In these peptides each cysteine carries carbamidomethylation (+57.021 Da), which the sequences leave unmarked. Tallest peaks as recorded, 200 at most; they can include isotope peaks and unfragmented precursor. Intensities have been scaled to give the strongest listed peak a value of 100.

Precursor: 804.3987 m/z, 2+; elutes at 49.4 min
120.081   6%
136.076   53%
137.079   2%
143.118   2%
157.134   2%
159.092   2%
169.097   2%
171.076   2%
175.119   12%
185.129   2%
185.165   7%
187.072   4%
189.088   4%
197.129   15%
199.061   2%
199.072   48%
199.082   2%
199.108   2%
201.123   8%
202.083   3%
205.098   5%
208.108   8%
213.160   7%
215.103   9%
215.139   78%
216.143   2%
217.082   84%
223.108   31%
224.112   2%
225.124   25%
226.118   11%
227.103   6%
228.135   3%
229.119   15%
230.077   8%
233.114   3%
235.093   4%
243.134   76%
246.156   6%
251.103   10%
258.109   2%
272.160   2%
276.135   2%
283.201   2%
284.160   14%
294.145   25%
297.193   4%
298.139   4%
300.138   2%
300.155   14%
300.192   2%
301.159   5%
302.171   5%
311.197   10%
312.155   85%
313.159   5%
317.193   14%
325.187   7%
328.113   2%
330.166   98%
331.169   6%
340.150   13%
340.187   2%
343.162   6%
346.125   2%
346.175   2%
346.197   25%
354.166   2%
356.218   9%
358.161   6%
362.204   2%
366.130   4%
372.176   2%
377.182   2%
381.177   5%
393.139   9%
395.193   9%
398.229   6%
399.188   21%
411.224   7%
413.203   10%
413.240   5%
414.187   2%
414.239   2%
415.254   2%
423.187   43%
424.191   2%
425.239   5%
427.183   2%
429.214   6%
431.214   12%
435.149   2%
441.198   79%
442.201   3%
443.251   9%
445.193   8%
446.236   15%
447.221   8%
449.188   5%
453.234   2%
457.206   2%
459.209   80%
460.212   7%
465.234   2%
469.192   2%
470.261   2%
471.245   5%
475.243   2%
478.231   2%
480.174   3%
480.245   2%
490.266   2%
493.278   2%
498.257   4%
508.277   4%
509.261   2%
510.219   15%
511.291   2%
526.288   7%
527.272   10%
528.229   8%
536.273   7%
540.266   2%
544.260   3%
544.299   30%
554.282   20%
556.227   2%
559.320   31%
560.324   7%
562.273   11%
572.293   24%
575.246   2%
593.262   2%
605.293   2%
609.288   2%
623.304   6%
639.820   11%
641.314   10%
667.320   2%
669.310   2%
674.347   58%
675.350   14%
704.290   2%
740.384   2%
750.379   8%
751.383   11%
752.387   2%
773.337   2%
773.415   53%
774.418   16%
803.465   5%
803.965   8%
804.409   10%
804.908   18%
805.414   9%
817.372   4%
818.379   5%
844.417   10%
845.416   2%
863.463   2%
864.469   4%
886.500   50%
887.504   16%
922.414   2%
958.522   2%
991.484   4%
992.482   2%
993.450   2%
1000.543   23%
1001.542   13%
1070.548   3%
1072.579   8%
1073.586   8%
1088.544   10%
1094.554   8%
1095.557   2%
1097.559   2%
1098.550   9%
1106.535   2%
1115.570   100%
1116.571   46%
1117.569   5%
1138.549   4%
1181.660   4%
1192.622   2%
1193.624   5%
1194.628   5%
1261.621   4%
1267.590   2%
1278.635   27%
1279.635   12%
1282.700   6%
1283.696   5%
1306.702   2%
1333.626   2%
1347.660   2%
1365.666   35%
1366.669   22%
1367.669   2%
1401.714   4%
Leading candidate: ELSYN(deam)NLVDLEAAR
Estimated confidence: 0.95
Also possible: none in contention
Mods: deamidation on N5
Theoretical neutral mass: 1606.7839 Da
Precursor error: -0.6 ppm
Cleavages seen: 12 of 13
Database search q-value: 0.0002
Protein's organism: Synechocystis sp.
Measured neutral mass: 1606.783 Da
Stretches of unproven order: E1-L2
Marked peaks:
y1 +R: 175.12
y2 +A: 246.16
y3 +A: 317.19
y4 +E: 446.24
y5 +L: 559.32
y6 +D: 674.35
y7 +V: 773.42
y8 +L: 886.50
y9 +N: 1000.54
y10 +N(deam): 1115.57
y11 +Y: 1278.64
y11(2+): 639.82
y12 +S: 1365.67
b2 +EL: 243.13
b3 +S: 330.17
y4-NH3: 429.21
y10-H2O: 1097.56
y10-NH3: 1098.55
y12-H2O: 1347.66
b2-H2O: 225.12
b3-H2O: 312.16
b6-H2O: 704.29
b7-H2O: 817.37
a2: 215.14
a3: 302.17
int(LV-CO): 185.17
int(LS): 201.12
int(N(deam)N-CO): 202.08
int(LV): 213.16
int(VD): 215.10
int(SY-CO): 223.11
int(NL): 228.14
int(DL): 229.12
int(N(deam)N): 230.08
int(SY): 251.10
int(DLE-H2O): 340.15
int(N(deam)NL): 343.16
int(DLE): 358.16
int(SYN(deam)): 366.13
int(YN(deam)N): 393.14
int(SYN(deam)N): 480.17
immonium Y: 136.08
immonium Y 13C: 137.08
a2 13C: 216.14
int(SY-CO) 13C: 224.11
b3-H2O 13C: 313.16
b3 13C: 331.17
y5 13C: 560.32
y6 13C: 675.35
y7 13C: 774.42
y8 13C: 887.50
y9 13C: 1001.54
y10 13C: 1116.57
y10 13C2: 1117.57
y11 13C: 1279.64
y12 13C: 1366.67
y12 13C2: 1367.67

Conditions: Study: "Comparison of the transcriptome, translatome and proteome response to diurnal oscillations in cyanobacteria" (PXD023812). Sample species: Synechocystis sp. PCC 6803 substr. GT-I. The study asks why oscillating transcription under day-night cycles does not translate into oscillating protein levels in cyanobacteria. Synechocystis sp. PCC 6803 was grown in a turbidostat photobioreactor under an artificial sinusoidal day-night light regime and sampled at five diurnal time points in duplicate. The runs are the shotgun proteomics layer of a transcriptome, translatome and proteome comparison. The sample: strain: PCC 6803 substrain GT-I; material: cells; medium: BG-11; setting: turbidostat photobioreactor, artificial day-night light regime, 7% CO2. The peptides come from proteins digested with trypsin. Peptides were fragmented with HCD and the spectra were recorded on Q Exactive HF.